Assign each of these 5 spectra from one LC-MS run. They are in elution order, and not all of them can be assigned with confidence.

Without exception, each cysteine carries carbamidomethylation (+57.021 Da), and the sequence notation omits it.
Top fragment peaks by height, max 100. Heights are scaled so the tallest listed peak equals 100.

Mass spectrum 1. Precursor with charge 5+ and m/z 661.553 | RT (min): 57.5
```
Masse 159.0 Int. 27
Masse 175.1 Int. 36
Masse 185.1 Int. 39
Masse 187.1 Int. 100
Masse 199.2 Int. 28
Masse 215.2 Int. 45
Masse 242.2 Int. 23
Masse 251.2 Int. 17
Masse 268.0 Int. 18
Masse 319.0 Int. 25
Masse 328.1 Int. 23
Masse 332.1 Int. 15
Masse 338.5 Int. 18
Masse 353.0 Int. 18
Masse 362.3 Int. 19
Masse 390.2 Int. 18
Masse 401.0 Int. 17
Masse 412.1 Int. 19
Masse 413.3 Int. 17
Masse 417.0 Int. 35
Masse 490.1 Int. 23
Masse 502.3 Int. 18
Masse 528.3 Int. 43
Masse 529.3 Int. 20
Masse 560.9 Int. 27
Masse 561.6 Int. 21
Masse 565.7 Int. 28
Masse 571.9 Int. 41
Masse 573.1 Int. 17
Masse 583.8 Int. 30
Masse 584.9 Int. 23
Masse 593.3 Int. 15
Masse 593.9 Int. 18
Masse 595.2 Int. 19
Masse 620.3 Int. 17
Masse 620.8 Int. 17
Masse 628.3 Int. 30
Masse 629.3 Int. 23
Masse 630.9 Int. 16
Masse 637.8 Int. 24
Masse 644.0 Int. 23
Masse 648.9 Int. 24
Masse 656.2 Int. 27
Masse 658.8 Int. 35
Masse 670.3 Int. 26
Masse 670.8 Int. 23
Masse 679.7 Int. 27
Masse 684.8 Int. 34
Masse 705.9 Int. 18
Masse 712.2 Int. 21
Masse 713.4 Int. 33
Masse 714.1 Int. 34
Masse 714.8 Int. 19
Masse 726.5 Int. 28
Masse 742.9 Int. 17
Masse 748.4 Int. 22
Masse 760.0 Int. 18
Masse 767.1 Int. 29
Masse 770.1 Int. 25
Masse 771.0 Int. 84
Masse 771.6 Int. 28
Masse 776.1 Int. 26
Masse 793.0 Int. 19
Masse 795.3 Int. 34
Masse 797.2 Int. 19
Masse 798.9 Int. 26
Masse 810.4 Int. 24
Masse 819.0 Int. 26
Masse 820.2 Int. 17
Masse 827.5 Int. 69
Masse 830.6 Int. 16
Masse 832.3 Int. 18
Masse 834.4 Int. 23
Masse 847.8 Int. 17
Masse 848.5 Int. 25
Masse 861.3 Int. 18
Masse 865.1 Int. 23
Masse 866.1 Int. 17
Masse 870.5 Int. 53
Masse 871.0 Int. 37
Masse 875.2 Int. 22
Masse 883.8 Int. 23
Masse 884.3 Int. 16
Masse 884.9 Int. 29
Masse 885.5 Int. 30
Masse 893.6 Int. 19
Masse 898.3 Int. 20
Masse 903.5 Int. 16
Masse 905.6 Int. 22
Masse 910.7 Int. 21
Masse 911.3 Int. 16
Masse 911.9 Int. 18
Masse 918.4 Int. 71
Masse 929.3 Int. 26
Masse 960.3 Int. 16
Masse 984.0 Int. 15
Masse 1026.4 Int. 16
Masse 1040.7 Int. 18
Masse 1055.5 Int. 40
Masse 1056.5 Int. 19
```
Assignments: y1 (175.1), y7 (861.3), y8 (918.4), y9 (1055.5), y9^2 (528.3), y16^2 (847.8), b7 (713.4), b10^2 (571.9), b11^2 (628.3), b12^2 (684.8), b16^2 (883.8), y9 M+1 (1056.5)
Suggested sequence: KADVDAIHEYLLLKGVEAVAIHGGKDQEER
Assignment confidence: firm
Modified residues: none | Monoisotopic mass: 3302.7259 Da | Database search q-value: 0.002 | Protein match: Probable ATP-dependent RNA helicase DDX41 (DDX41, Q9UJV9) | Protein positions: 442-471 | Taxon: Homo sapiens

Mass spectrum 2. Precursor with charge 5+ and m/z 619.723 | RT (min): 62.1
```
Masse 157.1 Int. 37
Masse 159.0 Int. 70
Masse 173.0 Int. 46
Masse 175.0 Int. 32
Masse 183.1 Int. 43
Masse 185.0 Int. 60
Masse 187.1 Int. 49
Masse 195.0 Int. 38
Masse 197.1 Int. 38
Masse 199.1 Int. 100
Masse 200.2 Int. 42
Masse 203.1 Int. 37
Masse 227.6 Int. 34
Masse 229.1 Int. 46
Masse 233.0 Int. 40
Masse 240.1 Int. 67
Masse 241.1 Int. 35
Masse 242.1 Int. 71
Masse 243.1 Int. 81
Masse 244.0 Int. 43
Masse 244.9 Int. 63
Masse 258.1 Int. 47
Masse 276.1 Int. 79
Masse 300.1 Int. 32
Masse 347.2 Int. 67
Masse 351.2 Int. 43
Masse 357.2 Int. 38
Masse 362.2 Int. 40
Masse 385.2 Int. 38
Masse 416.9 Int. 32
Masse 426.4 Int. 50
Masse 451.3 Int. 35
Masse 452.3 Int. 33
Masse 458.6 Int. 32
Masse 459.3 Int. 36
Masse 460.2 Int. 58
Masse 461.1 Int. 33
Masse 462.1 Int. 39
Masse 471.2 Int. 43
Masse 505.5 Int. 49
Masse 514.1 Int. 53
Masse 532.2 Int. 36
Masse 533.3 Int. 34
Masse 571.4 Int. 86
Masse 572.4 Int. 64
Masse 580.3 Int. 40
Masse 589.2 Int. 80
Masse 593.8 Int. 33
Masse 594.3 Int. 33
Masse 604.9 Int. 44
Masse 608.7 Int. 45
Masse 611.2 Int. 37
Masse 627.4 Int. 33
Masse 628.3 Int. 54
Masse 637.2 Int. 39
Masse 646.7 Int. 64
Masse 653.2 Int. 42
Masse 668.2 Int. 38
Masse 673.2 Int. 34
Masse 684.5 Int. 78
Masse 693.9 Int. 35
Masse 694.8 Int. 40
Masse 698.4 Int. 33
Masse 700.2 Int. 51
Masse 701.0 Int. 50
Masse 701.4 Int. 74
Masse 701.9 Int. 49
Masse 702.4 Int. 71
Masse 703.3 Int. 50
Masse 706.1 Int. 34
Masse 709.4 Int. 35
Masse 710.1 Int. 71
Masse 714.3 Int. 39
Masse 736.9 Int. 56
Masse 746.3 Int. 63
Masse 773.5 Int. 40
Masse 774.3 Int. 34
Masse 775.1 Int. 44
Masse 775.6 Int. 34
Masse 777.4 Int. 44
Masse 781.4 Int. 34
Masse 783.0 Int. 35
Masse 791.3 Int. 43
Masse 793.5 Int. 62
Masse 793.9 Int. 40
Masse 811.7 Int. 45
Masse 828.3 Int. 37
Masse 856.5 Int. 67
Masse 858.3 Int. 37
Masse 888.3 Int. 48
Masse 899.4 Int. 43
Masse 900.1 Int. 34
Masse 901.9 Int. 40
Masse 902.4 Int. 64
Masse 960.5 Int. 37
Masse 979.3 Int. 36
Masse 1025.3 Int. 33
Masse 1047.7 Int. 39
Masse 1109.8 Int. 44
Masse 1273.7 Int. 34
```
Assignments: no ion series assigned
Suggested sequence: no reliable match

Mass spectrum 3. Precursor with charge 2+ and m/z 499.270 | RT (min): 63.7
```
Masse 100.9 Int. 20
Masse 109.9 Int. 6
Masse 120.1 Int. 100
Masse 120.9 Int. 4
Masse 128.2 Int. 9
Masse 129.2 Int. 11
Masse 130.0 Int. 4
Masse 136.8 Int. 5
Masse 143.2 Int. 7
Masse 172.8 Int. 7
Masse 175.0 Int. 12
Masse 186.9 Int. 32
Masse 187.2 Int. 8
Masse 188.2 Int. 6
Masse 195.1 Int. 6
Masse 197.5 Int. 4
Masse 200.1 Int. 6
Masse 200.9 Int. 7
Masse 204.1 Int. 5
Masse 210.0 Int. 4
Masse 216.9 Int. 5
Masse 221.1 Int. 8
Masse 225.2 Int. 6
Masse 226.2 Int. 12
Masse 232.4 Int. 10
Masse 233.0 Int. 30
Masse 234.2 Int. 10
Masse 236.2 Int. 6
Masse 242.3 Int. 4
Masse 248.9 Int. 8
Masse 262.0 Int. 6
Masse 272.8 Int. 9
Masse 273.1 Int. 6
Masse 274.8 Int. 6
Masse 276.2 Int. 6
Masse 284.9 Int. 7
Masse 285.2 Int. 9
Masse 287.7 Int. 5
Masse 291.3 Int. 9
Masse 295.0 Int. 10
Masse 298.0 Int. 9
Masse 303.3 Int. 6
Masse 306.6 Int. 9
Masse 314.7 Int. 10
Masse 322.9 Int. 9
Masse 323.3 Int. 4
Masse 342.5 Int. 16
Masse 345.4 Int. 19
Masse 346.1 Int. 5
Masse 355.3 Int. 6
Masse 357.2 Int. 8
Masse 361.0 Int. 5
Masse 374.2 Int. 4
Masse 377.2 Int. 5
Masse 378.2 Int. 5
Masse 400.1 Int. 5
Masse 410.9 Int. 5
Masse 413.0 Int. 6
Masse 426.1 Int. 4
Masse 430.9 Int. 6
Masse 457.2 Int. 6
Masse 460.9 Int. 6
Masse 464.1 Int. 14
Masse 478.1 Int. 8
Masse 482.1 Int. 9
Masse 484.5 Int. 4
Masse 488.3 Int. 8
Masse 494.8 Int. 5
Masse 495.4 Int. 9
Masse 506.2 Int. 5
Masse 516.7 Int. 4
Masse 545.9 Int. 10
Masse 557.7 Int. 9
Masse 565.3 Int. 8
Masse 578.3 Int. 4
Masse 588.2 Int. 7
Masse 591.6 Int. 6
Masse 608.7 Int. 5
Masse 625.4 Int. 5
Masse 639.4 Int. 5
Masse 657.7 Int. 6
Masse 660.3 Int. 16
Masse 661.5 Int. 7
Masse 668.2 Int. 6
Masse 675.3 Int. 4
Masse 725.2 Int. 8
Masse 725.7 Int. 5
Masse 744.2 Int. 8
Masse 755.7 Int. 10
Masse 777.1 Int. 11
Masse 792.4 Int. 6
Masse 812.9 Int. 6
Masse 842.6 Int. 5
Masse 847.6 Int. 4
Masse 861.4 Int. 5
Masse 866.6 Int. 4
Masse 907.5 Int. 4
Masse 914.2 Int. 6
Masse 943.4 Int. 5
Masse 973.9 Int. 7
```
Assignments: no ion series assigned
Suggested sequence: no peptide assigned

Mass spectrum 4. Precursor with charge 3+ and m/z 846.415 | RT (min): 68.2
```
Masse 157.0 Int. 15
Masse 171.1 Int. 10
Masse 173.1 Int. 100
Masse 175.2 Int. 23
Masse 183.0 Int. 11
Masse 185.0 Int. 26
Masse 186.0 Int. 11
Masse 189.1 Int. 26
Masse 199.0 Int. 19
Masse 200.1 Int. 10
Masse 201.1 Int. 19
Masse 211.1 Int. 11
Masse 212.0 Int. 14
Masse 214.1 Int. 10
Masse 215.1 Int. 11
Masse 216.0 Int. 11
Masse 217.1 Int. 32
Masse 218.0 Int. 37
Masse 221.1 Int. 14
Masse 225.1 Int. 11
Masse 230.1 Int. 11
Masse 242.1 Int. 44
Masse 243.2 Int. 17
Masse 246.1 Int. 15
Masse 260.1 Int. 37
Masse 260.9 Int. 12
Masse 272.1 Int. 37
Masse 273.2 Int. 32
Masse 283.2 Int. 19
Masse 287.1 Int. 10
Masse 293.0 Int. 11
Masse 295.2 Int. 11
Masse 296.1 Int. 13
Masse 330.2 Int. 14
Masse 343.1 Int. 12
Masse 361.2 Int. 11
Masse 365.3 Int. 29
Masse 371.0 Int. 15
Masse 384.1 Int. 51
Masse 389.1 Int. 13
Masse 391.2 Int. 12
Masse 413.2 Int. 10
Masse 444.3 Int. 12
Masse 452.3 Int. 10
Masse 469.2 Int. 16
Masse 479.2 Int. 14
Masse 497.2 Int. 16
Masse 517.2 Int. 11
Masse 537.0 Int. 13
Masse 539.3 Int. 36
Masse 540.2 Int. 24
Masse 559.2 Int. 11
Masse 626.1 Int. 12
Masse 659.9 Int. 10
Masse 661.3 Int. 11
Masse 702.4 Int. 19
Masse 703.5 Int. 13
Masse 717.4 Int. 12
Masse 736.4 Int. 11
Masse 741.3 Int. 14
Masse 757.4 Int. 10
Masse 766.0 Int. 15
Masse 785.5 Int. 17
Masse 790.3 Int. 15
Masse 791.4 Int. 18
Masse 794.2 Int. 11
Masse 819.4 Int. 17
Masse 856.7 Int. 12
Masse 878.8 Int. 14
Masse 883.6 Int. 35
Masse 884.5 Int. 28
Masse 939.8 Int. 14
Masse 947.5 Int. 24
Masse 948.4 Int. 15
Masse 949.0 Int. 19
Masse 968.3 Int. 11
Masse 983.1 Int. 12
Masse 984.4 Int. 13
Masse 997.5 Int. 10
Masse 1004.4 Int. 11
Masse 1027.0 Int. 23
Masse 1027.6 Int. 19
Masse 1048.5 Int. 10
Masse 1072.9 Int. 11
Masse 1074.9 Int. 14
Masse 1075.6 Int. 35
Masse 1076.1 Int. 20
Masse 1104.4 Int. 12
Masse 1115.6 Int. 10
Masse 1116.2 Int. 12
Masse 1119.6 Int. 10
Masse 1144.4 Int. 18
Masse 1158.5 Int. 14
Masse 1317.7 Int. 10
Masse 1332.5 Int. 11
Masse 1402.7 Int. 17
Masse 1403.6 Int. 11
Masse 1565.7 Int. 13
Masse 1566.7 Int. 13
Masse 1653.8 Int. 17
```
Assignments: y2 (218.0), y3 (365.3), y13 (1402.7), y14 (1565.7), y16^2 (883.6), y17^2 (947.5), y18^2 (983.1), y19^2 (1027.0), y20^2 (1074.9), b2 (173.1), b3 (260.1), b4 (389.1), y2-17 (201.1), b3-18 (242.1), b15-18^2 or y20^3 (717.4), y13 M+1 (1403.6), y14 M+1 (1566.7)
Suggested sequence: TASEPSAQLSYASTGREFAAFFAK
Assignment confidence: good
Modified residues: none | Monoisotopic mass: 2536.2234 Da | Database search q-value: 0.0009 | Protein match: Exocyst complex component 4 (EXOC4, Q96A65) | Protein positions: 408-431 | Taxon: Homo sapiens

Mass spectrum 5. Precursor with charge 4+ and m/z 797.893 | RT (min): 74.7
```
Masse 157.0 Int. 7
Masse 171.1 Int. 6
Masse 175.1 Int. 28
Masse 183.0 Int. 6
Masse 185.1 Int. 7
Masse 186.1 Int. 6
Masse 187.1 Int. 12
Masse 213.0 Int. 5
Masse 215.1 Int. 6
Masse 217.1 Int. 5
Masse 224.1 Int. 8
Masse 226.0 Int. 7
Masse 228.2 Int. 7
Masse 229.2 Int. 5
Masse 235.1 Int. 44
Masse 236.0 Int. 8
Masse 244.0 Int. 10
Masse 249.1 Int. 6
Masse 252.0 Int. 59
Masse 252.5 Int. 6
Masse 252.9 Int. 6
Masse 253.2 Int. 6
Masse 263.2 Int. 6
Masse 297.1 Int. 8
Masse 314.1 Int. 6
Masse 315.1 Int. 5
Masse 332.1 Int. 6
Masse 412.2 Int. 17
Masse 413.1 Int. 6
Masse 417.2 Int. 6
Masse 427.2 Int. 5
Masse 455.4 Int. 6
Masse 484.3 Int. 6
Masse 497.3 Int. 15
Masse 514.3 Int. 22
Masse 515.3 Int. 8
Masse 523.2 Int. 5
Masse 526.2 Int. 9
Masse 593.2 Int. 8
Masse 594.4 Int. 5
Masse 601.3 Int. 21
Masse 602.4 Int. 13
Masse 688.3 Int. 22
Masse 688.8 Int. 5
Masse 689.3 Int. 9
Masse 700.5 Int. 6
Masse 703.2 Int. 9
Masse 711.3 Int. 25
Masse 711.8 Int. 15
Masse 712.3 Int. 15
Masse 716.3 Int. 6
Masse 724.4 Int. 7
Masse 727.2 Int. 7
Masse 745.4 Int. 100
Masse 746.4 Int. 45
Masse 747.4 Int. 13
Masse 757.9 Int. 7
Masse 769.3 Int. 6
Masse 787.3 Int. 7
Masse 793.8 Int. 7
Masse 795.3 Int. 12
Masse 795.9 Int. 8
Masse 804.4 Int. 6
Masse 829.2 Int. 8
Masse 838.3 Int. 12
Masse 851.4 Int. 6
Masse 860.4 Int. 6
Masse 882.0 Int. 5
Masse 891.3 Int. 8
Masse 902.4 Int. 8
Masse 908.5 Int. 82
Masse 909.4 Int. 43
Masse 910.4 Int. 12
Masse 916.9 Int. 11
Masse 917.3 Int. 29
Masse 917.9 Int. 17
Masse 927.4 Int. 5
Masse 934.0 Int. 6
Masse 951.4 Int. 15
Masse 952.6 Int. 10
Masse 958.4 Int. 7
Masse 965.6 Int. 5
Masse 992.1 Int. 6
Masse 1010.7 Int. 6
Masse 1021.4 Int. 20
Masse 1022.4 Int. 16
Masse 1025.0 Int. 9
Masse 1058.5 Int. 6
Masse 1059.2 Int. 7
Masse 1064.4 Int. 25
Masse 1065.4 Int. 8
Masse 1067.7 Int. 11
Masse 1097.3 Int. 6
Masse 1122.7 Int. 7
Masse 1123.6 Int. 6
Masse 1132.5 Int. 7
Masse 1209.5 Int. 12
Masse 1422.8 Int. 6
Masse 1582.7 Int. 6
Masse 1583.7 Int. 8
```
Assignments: y1 (175.1), y3 (417.2), y4 (514.3), y5 (601.3), y6 (688.3), y7 (745.4), y8 (908.5), y9 (1021.4), y10 (1122.7), y11 (1209.5), b2 (252.0), b5 (593.2), b5^2 (297.1), b6 (724.4), b7 (838.3), b8 (951.4), b9 (1064.4), b12^2 (711.3), b14^2 (795.3), b16^2 (917.3), y4-17 (497.3), y14-17 (1582.7), b2-17 (235.1), b3-17 (332.1), b18-18^2 (1025.0), a2 (224.1), y4 M+1 (515.3), y7 M+1 (746.4), y8 M+1 (909.4), b8 M+1 (952.6), y9 M+1 (1022.4), b9 M+1 (1065.4), y10 M+1 (1123.6)
Suggested sequence: NHPMLMNLLKDNPAQDFSTLYGSSPLER
Assignment confidence: firm
Modified residues: none | Monoisotopic mass: 3187.5431 Da | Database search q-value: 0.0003 | Protein match: Mediator of RNA polymerase II transcription subunit 1 (MED1, Q15648) | Protein positions: 641-668 | Taxon: Homo sapiens

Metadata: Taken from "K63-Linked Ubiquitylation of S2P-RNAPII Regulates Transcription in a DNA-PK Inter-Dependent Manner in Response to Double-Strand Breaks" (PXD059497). Organism(s): Homo sapiens. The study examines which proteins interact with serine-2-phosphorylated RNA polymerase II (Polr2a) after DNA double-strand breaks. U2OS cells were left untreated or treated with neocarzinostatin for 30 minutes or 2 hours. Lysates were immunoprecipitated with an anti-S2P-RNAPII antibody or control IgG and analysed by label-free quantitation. The proteins were cleaved with trypsin. Fragmentation: HCD; instrument: Orbitrap Fusion Lumos. Fragment tolerance: 0.5 m/z.